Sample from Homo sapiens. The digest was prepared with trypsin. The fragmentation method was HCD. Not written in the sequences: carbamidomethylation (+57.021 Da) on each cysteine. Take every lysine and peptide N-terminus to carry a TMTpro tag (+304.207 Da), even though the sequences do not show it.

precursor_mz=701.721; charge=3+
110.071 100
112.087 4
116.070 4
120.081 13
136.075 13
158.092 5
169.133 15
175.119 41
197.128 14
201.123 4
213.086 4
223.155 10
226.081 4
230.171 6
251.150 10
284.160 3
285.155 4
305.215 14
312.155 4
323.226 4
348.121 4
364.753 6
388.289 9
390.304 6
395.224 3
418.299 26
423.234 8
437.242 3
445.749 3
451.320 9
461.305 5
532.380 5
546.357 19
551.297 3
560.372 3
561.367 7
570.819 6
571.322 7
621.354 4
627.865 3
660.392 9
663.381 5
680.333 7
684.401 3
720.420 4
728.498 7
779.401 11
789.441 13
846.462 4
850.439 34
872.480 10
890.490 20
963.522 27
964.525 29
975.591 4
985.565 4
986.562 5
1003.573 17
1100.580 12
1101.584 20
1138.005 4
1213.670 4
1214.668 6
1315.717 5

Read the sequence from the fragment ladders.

The neutral mass of the precursor (m/z 701.721, 3+) is 2102.141 Da.

y ladder, starting at 19.018 for water plus a proton, read from the C-terminus:
y1 175.119: +156.101 = R
y? 680.333: +505.214 = a gap (residues unknown)
y? 779.401: +99.068 = V
y? 850.439: +71.038 = A
y? 963.522: +113.083 = L/I
y? 1100.580: +137.058 = H
y? 1213.670: +113.090 = L/I
The gap from the last y ion to the whole peptide (MH+) is 889.48, which corresponds to a gap (residues unknown)

b series, N-terminal end first, starting from the mass of a proton (1.007):
b1 418.299: +417.292 = L/I with the terminal +304.21
b2 546.357: +128.058 = Q
b3 660.392: +114.035 = N
b4 789.441: +129.049 = E
b5 890.490: +101.049 = T
b6 1003.573: +113.083 = L/I

These singly charged ions give only part of the sequence: LQNETLHLAV[505.214]R. L = Leu or Ile.

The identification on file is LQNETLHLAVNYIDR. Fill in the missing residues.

Gap 505.214 -> NYID (505.217)
Calculated mass 2102.144 Da; observed 2102.141 Da.

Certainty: 99%
Annotated peaks: y1 175.119, y5 680.333, y6 779.401, y7 850.439, y8 963.522, y9 1100.580, y10 1213.670, b1 418.299, b2 546.357, b3 660.392, b4 789.441, b5 890.490, b6 1003.573, b7++ 570.819, y1-NH3 158.092, b5-H2O 872.480, b6-H2O 985.565, a1 390.304, internal LH-CO 223.155, internal LH 251.150, internal AVN 285.155, imm H 110.071, imm R-NH3 112.087, imm Y 136.075, whole tag 305.215, b7++ isotope 571.322, y8 isotope 964.525, b6-H2O isotope 986.562